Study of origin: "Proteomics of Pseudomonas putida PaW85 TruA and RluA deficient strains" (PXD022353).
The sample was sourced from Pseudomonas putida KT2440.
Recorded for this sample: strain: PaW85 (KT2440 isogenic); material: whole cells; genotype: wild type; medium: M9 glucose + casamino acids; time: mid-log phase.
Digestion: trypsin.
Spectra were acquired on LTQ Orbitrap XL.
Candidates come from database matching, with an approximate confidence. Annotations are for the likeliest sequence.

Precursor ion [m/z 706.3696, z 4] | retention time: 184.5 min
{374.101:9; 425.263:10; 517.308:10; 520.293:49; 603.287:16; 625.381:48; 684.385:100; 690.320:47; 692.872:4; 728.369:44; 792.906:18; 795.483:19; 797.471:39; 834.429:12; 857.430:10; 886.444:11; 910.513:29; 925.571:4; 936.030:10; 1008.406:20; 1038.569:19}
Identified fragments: 425.263 [y3], 625.381 [y5], 795.483 [y7], 910.513 [y8], 1038.569 [y10], 690.320 [b6], 886.444 [b8], 692.872 [b13++], 792.906 [b15++], 857.430 [b16++]
Peptide: GTRYPDPVKAALDAEEAGADGITVHLR
How sure: high, 90%
Modifications: none | Precursor error: +4.8 ppm | Intensity explained: 41% | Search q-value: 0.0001 | Organism: Pseudomonas putida | Precursor neutral mass: 2821.449 Da